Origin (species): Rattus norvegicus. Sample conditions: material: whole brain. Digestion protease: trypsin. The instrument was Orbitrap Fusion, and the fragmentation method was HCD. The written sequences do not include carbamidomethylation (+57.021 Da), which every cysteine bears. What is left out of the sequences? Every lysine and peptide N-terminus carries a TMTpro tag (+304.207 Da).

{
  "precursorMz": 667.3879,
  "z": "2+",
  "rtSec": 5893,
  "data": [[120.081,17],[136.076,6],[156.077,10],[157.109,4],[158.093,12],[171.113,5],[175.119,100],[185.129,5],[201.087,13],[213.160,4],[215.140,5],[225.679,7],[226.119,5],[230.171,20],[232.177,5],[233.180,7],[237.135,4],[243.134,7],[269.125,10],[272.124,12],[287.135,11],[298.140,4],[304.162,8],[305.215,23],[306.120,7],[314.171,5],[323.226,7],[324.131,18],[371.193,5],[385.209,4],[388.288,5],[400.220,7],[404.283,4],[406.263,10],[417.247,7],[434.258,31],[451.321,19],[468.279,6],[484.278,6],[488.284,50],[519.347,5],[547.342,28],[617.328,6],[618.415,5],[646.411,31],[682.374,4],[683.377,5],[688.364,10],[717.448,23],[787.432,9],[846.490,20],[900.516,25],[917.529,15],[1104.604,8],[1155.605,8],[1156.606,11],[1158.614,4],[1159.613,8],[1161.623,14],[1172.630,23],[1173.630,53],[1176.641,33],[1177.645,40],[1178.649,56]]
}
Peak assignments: y1-H2O at 157.109 | y1-NH3 at 158.093 | internal VA at 171.113 | y1 at 175.119 | internal AL at 185.129 | internal AE at 201.087 | internal LV at 213.160 | internal LE-CO at 215.140 | internal LE at 243.134 | internal AEA at 272.124 | y2-NH3 at 287.135 | y2 at 304.162 | tag ion at 305.215 | internal EAL at 314.171 | internal VAEA at 371.193 | internal AEAL at 385.209 | y3-NH3 at 400.220 | a1 at 406.263 | y3 at 417.247 | b1 at 434.258 | y4 at 488.284 | a2 at 519.347 | b2 at 547.342 | y5 at 617.328 | a3 at 618.415 | b3 at 646.411 | y6 at 688.364 | b4 at 717.448 | y7 at 787.432 | b5 at 846.490 | y8 at 900.516 | b6 at 917.529
Suggested sequence: ELVAEALER (confident)
Mods: only the fixed ones
Elemental formula: C52[13C]7H101N13[15N]2O19
Monoisotopic mass: 1332.7574 Da
Explained intensity: 54%
Neutral mass: 1332.761 Da
Order taken from the database: none